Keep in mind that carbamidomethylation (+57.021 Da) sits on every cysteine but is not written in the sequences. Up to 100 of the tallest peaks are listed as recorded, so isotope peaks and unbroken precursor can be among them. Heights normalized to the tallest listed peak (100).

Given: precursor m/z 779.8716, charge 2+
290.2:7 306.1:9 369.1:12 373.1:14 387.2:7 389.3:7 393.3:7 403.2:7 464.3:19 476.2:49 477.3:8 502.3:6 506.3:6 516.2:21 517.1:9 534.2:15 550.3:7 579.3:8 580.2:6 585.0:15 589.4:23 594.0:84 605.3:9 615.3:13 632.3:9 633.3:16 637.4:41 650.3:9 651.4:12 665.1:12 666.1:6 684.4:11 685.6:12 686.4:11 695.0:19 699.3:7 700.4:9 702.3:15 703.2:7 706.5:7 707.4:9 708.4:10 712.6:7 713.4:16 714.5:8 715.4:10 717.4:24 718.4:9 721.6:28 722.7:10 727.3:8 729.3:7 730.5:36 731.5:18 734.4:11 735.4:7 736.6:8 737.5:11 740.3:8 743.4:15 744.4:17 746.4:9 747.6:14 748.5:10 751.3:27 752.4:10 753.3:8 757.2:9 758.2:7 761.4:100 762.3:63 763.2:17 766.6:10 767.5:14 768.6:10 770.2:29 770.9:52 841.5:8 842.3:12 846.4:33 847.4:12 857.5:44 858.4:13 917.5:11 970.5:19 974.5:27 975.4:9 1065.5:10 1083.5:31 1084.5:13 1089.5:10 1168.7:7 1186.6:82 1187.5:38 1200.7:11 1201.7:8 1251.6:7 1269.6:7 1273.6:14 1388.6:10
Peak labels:
mz,ion
290.2,y2 +DR
389.3,y3 +V
476.2,y4 +S
589.4,y5 +I
717.4,y6 +Q
846.4,y7 +E
917.5,y8 +A
974.5,y9 +G
1089.5,y10 +D
1186.6,y11 +P
594.0,y11^2
1273.6,y12 +S
637.4,y12^2
1388.6,y13 +D
695.0,y13^2
730.5,y14^2 +A
373.1,b4
713.4,b8
842.3,b9 +E
970.5,b10 +Q
1083.5,b11 +I
1269.6,b13 +SV
699.3,y6-H2O
700.4,y6-NH3
1168.7,y11-H2O
1065.5,b11-H2O
1251.6,b13-H2O
770.9,precursor-H2O^2
477.3,y4 iso1
714.5,b8 iso1
718.4,y6 iso1
847.4,y7 iso1
975.4,y9 iso1
1084.5,b11 iso1
1187.5,y11 iso1
Peptide: VADSPDGAEQISVDR
How sure: 0.99
Formula: C63H103N19O27
Calculated monoisotopic mass: 1557.7271 Da
Mass error: +1.0 ppm
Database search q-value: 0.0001
From protein: GTPase Der (CHLRE_16g658450v5, A0A2K3CTD6)
Observed mass: 1557.729 Da
Residues whose order the peaks leave open: D14-R15

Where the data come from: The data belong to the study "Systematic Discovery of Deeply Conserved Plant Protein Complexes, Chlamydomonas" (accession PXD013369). The sample material stems from Chlamydomonas reinhardtii. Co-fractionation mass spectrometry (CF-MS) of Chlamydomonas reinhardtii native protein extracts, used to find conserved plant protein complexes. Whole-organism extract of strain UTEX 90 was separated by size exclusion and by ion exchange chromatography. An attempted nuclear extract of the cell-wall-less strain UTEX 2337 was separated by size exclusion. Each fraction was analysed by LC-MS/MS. Native lysis (liquid N2 grinding, freeze-thaw, NP40 buffer, sonication) or CelLytic PN nuclear extraction; SEC (BioSep-SEC-s4000) or mixed-bed ion exchange (PolyWAX-PolyWAX-PolyCAT); trypsin digestion (SP3 or in solution); C18 desalting; 75 min topspeed CID LC-MS/MS on Orbitrap Fusion or Fusion Lumos. Sample details: run type: fraction series; material: whole cells; fraction: 50. Protein cleavage by trypsin. Fragmentation type: CID. Fragment masses are of low resolution, good to about 0.5 m/z.